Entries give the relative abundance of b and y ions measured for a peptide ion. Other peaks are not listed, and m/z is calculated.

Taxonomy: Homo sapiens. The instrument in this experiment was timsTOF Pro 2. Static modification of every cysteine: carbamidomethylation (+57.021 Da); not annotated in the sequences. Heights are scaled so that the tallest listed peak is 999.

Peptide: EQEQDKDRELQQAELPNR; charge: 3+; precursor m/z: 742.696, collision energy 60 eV
```text
437.183=695 b7(2+)
478.251=966 y8(2+)
628.341=999 y5
700.326=717 b11(2+)
798.926=478 y13(2+)
856.440=803 y14(2+)
920.469=695 y15(2+)
```

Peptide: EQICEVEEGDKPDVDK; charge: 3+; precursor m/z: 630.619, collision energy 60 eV
```text
258.108=376 b2
262.140=813 y2
351.195=323 y6(2+)
361.208=413 y3
371.193=300 b3
437.219=280 y8(2+)
476.235=240 y4
501.741=323 y9(2+)
531.223=180 b4
566.262=313 y10(2+)
573.288=999 y5
615.796=230 y11(2+)
680.317=323 y12(2+)
701.383=460 y6
760.333=310 y13(2+)
816.410=160 y7
816.875=213 y14(2+)
873.431=343 y8
1002.474=360 y9
1131.516=243 y10
1230.585=93 y11
1359.627=200 y12
1519.658=173 y13
```

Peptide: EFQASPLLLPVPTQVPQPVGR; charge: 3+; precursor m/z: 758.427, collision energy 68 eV
```text
331.209=431 y3
428.262=362 y4
539.804=862 y10(2+)
556.320=519 y5
563.246=999 b5
653.373=911 y6
752.441=480 y7
773.383=881 b7
880.500=215 y8
886.467=88 b8
981.548=450 y9
1078.600=382 y10
1274.722=548 y12
```

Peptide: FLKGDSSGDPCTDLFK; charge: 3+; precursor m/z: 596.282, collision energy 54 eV
```text
294.181=452 y2
407.265=424 y3
446.276=603 b4
454.211=999 b9(2+)
623.340=254 y5
648.335=386 b6
783.371=283 y6
792.389=396 b8
880.423=679 y7
907.416=236 b9
```

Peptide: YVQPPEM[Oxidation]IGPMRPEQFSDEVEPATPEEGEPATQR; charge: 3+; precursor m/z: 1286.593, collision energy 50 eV
```text
175.119=329 y1
391.198=758 b3
488.250=955 b4
557.262=318 y10(2+)
572.315=516 y5
607.786=395 y11(2+)
691.831=999 y13(2+)
701.358=296 y6
758.379=472 y7
974.465=274 b8
1044.971=582 y19(2+)
1113.517=483 y10
1124.506=801 b19(2+)
1174.040=439 b20(2+)
1214.565=626 y11
1285.602=220 y12
1382.655=384 y13
1414.146=746 y25(2+)
1415.681=241 b12
1499.198=527 y27(2+)
1511.697=417 y14
1512.734=505 b13
1610.766=582 y15
1734.290=252 y31(2+)
1739.808=439 y16
```

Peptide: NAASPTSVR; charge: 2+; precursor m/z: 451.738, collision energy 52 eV
```text
175.119=571 y1
257.124=922 b3
361.219=999 y3
462.267=615 y4
559.320=648 y5
646.352=241 y6
717.389=648 y7
```

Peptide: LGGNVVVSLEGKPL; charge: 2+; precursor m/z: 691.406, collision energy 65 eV
```text
228.134=669 b3
229.155=791 y2
342.177=999 b4
357.250=556 y3
414.271=521 y4
441.246=895 b5
540.314=678 b6
543.314=521 y5
656.398=165 y6
743.430=304 y7
842.498=382 y8
941.567=556 y9
1025.563=295 b11
1211.699=417 y12
1268.721=174 y13
```

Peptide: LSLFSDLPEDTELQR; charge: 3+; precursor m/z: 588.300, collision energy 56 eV
```text
303.178=559 y2
416.262=140 y3
545.304=599 y4
646.352=340 y5
761.379=393 y6
890.421=366 y7
987.474=999 y8
1302.617=320 y11
```

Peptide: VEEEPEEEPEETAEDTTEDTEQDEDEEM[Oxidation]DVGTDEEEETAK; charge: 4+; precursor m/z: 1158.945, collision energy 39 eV
```text
147.113=743 y1
218.150=845 y2
229.118=730 b2
358.161=577 b3
487.203=679 b4
577.283=371 y5
584.256=384 b5
706.325=730 y6
713.299=602 b6
835.368=679 y7
842.341=423 b7
950.395=999 y8
971.384=756 b8
1051.443=525 y9
1068.437=884 b9
1107.921=935 y19(2+)
1108.464=909 y10
1197.479=602 b10
1207.532=743 y11
1322.559=819 y12
1598.637=384 y14
```